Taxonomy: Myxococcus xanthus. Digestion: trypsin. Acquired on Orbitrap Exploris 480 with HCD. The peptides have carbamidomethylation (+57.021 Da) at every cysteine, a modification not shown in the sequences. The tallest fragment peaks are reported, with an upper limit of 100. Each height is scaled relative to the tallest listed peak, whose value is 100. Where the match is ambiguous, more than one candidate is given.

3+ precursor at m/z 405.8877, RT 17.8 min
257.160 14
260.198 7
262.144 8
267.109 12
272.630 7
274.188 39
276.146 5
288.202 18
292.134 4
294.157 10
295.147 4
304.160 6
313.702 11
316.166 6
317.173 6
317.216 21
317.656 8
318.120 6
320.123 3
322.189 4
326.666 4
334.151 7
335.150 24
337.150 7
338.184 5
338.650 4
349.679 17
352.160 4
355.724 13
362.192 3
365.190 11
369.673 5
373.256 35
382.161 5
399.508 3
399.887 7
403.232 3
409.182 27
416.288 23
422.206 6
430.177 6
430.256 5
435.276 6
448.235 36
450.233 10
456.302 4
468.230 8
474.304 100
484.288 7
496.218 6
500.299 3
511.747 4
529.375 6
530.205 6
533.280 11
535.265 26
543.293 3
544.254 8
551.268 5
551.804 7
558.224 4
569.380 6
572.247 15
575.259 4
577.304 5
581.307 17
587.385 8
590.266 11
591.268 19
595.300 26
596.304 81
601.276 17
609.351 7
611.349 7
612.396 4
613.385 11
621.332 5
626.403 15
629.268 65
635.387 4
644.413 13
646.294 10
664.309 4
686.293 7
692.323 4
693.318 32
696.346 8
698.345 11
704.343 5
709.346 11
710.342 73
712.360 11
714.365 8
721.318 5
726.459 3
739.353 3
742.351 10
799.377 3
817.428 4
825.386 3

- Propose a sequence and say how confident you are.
  HVDGYGLTVVR (confidence 99%)

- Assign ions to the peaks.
  274.188 (y2), 373.256 (y3), 474.304 (y4), 587.385 (y5), 644.413 (y6), 352.160 (b3), 409.182 (b4), 572.247 (b5), 629.268 (b6), 742.351 (b7), 422.206 (b8(2+)), 257.160 (y2-NH3), 569.380 (y5-H2O), 626.403 (y6-H2O), 313.702 (y6-H2O(2+)), 334.151 (b3-H2O), 825.386 (b8-H2O), 544.254 (a5), 601.276 (a6), 399.887 (precursor-H2O(3+))